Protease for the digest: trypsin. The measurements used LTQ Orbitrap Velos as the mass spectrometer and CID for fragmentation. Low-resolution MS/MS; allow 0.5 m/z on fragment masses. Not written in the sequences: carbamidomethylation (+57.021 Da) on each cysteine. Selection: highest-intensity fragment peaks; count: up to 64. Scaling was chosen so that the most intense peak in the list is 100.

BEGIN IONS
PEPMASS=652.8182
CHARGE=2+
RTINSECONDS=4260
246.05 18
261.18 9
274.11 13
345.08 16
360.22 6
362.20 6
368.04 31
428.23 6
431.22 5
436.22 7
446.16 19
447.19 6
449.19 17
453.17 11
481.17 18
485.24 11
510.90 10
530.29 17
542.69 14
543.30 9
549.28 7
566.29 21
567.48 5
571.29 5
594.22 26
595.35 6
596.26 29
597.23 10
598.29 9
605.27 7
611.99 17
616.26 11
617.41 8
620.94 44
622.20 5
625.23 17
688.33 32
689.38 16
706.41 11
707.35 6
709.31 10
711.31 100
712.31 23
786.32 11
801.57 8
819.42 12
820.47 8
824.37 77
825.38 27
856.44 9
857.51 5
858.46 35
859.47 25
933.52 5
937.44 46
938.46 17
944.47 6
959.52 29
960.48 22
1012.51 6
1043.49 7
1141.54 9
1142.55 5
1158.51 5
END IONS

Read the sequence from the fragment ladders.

The precursor ion at m/z 652.8182 carries charge 2+, so its neutral mass is 1303.622 Da.

Reading the y ions from the C-terminus, with water plus a proton (19.018) as the start:
y ion 362.20: +343.18 = an unread stretch
y ion 449.19: +86.99 = S
y ion 596.26: +147.07 = F
y ion 711.31: +115.05 = D
y ion 824.37: +113.06 = L/I
y ion 937.44: +113.07 = L/I
y ion 1141.54: +204.10 = a gap that fits F + G, or G + M(+15.99) (order open)
End of the y ladder to MH+: 163.09 = Y

For the b series, read from the N-terminus and start from a proton (1.007):
b ion 368.04: +367.03 = an unread stretch
b ion 481.17: +113.13 = L/I
b ion 594.22: +113.05 = L/I
b ion 709.31: +115.09 = D
b ion 856.44: +147.13 = F
b ion 1158.51: +302.07 = an unread stretch
The last b ion falls 128.11 short of MH+ minus water, which corresponds to K/Q

The complement of y 362.20 lies 215.07 from b 1158.51: a gap that fits K/Q + S, or N + T (order open)

Result: Y{204.10}LLDFS{215.07}(K/Q), incomplete where a mass is shown. L = Leu or Ile.

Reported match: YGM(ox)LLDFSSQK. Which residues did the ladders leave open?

Gap 204.10 -> GM(ox) (204.057)
Gap 215.07 -> SQ (215.091)
Its calculated mass is 1303.612 Da, and the precursor gives 1303.622.

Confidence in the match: good
Peak annotations: [(711.31, "y6"), (824.37, "y7"), (937.44, "y8"), (368.04, "b3"), (596.26, "y5"), (825.38, "y7 M+1"), (594.22, "b5"), (712.31, "y6 M+1"), (566.29, "a5"), (481.17, "b4"), (449.19, "y4"), (938.46, "y8 M+1"), (345.08, "y3-NH3"), (542.69, "y9 2+"), (453.17, "a4"), (597.23, "y5 M+1"), (709.31, "b6"), (1141.54, "y10"), (856.44, "b7"), (362.20, "y3"), (1012.51, "b9-H2O"), (595.35, "b5 M+1"), (1158.51, "b10"), (431.22, "y4-H2O"), (857.51, "b7 M+1"), (1142.55, "y10 M+1"), (571.29, "y10 2+")]